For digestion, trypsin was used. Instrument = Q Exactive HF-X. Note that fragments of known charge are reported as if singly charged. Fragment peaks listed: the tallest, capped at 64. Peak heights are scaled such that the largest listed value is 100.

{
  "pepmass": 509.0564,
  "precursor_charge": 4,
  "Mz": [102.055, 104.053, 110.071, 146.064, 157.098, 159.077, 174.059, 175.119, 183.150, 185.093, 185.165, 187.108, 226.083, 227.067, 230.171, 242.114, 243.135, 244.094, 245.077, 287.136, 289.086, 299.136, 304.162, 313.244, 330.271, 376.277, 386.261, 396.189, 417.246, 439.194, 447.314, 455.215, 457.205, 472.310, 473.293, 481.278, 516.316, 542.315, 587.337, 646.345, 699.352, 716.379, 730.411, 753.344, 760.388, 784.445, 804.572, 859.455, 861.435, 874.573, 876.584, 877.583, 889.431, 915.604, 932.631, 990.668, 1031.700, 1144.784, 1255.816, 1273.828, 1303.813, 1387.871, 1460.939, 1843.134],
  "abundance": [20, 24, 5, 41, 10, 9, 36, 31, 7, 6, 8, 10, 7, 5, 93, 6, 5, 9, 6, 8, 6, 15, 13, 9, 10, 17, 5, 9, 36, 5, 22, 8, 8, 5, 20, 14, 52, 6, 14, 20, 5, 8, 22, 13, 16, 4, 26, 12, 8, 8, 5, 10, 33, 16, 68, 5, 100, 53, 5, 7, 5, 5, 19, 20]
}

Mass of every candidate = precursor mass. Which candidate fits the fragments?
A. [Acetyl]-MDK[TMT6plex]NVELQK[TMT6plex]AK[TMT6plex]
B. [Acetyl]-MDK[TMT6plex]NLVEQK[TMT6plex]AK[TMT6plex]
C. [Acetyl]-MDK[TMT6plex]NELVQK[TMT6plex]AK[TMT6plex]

[Acetyl]-MDK[TMT6plex]NELVQK[TMT6plex]AK[TMT6plex], option C.

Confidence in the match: high
Fragment assignments: 1031.700 y5+, 230.171 whole tag, 932.631 y4+, 1144.784 y6+, 146.064 a1+, 174.059 b1+, 889.431 b5+, 804.572 y3+, 104.053 M immonium, 447.314 y2+, 1843.134 y10-NH3+, 646.345 b3+, 473.293 internal DK[TMT6plex], 102.055 E immonium, 376.277 y1+, 760.388 b4+, 915.604 y4-NH3+, 587.337 internal DK[TMT6plex]N, 244.094 internal NE, 716.379 internal DK[TMT6plex]NE, 861.435 a5+, 226.083 internal NE-H2O, 1273.828 y7+, 289.086 b2+, 243.135 internal EL, 472.310 internal K[TMT6plex]N, 1255.816 y7-H2O+, 1387.871 y8+